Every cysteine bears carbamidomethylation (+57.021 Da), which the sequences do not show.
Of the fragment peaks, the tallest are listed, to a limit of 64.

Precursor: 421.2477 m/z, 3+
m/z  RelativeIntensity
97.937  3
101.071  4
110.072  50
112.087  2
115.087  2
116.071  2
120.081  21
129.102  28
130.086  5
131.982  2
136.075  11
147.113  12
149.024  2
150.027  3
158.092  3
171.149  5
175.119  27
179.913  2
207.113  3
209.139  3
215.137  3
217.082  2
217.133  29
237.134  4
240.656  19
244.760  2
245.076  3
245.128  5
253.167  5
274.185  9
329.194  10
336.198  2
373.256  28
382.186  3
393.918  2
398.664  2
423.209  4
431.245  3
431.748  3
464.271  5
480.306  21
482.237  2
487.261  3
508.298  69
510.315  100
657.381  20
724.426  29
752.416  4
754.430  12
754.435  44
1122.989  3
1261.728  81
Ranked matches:
#1 IRTHPFHVVR | 0.99
Mass error: +0.7 ppm | Bond coverage: 6 of 9 | Protein's organism: Nematostella vectensis | Measured neutral mass: 1260.721 Da | Order taken from the database: I1-H4
Matched peaks: 175.12: y1; 274.19: y2; 373.26: y3; 510.32: y4; 657.38: y5; 329.19: y5^2; 754.44: y6; 508.30: b4; 752.42: b6; 158.09: y1-NH3; 253.17: b2-NH3; 480.31: a4; 724.43: a6; 1261.73: prec; 209.14: internal-HV-CO; 217.13: internal-PF-CO; 237.13: internal-HV; 245.13: internal-PF; 382.19: internal-HPF; 110.07: Imm-H; 112.09: Imm-R-NH3; 120.08: Imm-F

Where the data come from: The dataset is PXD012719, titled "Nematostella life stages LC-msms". Derived from Nematostella vectensis. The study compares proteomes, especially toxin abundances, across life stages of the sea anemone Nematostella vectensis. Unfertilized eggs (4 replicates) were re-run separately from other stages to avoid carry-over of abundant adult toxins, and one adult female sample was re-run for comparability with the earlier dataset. enzyme=trypsin. The instrument in this experiment was Q Exactive. Peaks come from MaxQuant's processed lists, in which most multiply charged fragments are given as 1+.